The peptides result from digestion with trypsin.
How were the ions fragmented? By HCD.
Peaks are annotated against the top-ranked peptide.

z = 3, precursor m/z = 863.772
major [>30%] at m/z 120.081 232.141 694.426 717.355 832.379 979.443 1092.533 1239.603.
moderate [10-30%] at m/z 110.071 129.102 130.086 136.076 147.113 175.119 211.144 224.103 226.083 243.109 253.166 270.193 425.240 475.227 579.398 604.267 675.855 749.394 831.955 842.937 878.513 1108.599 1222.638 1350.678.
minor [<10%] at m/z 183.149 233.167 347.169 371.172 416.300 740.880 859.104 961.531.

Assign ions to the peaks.
175.119: y1
232.141: y2
347.169: y3
475.227: y4
604.267: y5
717.355: y6
832.379: y7
979.443: y8
1092.533: y9
1239.603: y10
270.193: b2
579.398: b5
694.426: b6
878.513: b8
1108.599: b10
1222.638: b11
675.855: b12^2+
749.394: b13^2+
253.166: b2-NH3
740.880: b13-NH3^2+
183.149: internal PL-CO
211.144: internal PL
243.109: internal NQ
425.240: internal PLVD
120.081: Imm-F

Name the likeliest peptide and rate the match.
LRPLVDPSTENQFLFDLEQDGR
Confidence in the match: 0.99

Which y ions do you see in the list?
y1, y2, y3, y4, y5, y6, y7, y8, y9 and y10.

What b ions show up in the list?
b2, b5, b6, b8, b10, b11, b12 and b13.

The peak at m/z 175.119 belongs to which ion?
The ion at m/z 175.119 is y1, corresponding to the last residue (R), charge 1+.